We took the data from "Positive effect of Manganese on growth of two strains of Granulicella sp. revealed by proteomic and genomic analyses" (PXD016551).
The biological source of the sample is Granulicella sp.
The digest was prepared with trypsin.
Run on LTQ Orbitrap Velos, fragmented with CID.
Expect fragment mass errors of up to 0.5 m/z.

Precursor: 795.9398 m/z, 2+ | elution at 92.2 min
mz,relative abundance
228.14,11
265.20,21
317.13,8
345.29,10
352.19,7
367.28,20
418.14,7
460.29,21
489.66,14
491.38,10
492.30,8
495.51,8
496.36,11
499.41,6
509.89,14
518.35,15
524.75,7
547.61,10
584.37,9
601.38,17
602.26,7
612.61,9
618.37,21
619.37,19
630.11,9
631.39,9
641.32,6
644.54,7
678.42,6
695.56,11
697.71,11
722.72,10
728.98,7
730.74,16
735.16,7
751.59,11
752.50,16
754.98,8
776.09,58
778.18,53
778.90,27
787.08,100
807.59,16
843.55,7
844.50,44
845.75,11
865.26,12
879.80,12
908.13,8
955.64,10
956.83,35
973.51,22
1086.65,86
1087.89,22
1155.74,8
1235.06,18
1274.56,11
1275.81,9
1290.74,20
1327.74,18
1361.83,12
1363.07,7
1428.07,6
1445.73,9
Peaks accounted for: 317.13: y3 +AVK, 418.14: y4 +T, 844.50: y8, 1086.65: y10 +LE, 1290.74: y12 +GF, 1361.83: y13 +A, 1274.56: b12, 228.14: y2-H2O, 843.55: b8-NH3, 1327.74: b13-H2O, 601.38: b6-NH3 or y6-NH3, 618.37: y6 or b6, 955.64: y9-H2O or b9-H2O, 973.51: b9 or y9, 787.08: precursor-H2O²⁺
Top hit: QTAGFLELLAETAVK 0.99
Modifications: none
Chemical formula: C72H119N17O23
Calculated mass: 1589.8665 Da
Intensity explained: 37%
Bonds covered: 6 of 14
Protein: Viral histone-like protein (HDF16_003029, A0A7W7ZE98)
Residues: 24-38
Neutral mass: 1589.865 Da
Stretches of unproven order: Q1-T2, G4-F5, L6-E7, L8-E11, A13-K15